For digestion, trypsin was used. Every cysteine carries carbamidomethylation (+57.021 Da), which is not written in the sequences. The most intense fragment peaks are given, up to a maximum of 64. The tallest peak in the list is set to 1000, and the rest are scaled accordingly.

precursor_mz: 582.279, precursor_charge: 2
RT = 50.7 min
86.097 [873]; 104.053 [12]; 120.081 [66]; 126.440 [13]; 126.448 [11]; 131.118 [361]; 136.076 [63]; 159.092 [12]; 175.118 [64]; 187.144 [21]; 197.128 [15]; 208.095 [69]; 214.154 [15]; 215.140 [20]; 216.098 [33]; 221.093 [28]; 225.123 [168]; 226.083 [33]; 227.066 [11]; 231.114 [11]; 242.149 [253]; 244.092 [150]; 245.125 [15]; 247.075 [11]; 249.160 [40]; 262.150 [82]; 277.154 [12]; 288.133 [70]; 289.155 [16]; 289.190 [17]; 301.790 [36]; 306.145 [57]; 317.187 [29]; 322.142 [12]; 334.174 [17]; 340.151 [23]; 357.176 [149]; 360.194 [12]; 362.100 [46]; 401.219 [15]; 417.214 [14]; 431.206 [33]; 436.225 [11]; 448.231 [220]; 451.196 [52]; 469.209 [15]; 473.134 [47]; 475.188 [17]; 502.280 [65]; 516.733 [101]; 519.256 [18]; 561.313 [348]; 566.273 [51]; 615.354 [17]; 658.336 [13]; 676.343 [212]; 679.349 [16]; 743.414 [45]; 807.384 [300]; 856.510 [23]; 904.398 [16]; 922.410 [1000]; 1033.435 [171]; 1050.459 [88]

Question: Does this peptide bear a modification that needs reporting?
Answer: No, none.

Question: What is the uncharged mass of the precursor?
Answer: Multiplying (m/z − 1.00728) by 2 gives a neutral mass of 1162.543 Da.

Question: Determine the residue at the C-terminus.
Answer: That is arginine (R).

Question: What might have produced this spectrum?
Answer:
* LQDMDIWSR, 99%

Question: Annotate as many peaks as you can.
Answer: y1 175.118 | y2 262.150 | y3 448.231 | y4 561.313 | y5 676.343 | y6 807.384 | y7 922.410 | y8 1050.459 | b2 242.149 | b3 357.176 | y2-NH3 245.125 | y3-NH3 431.206 | y5-H2O 658.336 | y7-H2O 904.398 | y8-NH3 1033.435 | y8-H2O²⁺ 516.733 | b2-NH3 225.123 | b3-NH3 340.151 | a2 214.154 | internal-QD-CO 216.098 | internal-QD 244.092 | internal-DM 247.075 | internal-DMD 362.100 | internal-DMDI 475.188 | immonium L/I 86.097 | immonium M 104.053 | immonium W 159.092

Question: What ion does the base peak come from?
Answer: m/z 922.410 is assigned as y7, that is, the last 7 residues (DMDIWSR), charge 1+.

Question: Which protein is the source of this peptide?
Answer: Amine oxidase domain-containing protein (SMACR_02507, A0A8S8ZV60), residues 435 to 443.

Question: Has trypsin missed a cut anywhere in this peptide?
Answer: None present.